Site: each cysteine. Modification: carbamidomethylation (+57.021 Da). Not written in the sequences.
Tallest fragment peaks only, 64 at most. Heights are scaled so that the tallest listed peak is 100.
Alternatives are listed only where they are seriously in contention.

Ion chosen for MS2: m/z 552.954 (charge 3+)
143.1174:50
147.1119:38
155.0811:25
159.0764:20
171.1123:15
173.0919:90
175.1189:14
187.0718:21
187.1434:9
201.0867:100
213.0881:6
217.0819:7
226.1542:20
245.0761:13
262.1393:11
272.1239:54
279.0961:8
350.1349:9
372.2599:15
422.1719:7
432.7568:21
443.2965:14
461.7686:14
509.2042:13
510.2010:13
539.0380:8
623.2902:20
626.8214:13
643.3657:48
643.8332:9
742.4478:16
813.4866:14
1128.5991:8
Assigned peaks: 143.1174 (int(AV-CO)); 147.1119 (y1); 159.0764 (int(SA)); 171.1123 (int(AV)); 173.0919 (a2); 187.0718 (int(AD)); 201.0867 (b2); 226.1542 (int(PK)); 272.1239 (b3); 372.2599 (y3); 443.2965 (y4); 643.3657 (y6); 643.8332 (y13(2+)); 742.4478 (y7); 813.4866 (y8); 1128.5991 (y11)
Candidate peptides:
* AEAVSADAEAVAEAPKK 99%
Modified residues: none | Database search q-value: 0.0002 | Protein: RRM domain-containing protein (rbm-34, Q95QL3) | Location: 10-26 | Species: Caenorhabditis elegans

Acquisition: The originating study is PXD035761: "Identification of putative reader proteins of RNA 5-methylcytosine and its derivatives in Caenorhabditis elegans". Taxon: Caenorhabditis elegans. Conditions of this sample: material: whole worm lysate, RNA bait pulldown; time: gravid adult; medium: NGM plates with E. coli HB101. Protease used: trypsin. These spectra were measured on Q Exactive. Fragment m/z values are singly charged equivalents where a charge could be assigned, and as recorded otherwise.